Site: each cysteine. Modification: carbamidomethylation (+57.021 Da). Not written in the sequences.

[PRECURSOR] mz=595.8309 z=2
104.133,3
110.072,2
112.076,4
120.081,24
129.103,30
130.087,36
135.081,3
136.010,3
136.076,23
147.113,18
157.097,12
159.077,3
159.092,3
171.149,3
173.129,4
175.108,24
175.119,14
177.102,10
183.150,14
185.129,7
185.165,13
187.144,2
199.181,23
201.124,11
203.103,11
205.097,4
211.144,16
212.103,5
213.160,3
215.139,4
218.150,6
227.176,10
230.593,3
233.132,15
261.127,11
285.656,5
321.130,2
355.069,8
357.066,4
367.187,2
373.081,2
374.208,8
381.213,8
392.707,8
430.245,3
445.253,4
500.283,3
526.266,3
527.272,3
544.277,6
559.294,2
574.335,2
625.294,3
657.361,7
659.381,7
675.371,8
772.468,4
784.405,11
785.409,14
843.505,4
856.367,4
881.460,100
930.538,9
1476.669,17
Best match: M(ox)LSAILTGVNR (90%)
Precursor error: -1.4 ppm
Matched intensity: 11%
Backbone bonds with an ion: 6 of 10
Species: Mus musculus
Precursor neutral mass: 1189.647 Da
Order taken from the database: M1-L2, L6-T7, G8-N10
Peak assignments: 175.12 -> y1 | 233.13 -> a2 | 261.13 -> b2 | 445.25 -> y4 | 659.38 -> y6 | 772.47 -> y7 | 843.51 -> y8 | 930.54 -> y9

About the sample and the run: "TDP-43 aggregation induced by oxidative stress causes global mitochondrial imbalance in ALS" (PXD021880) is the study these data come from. The sample is from Mus musculus. The protease used was trypsin. Instrument used: Q Exactive HF. Fragment m/z values are singly charged equivalents where a charge could be assigned, and as recorded otherwise.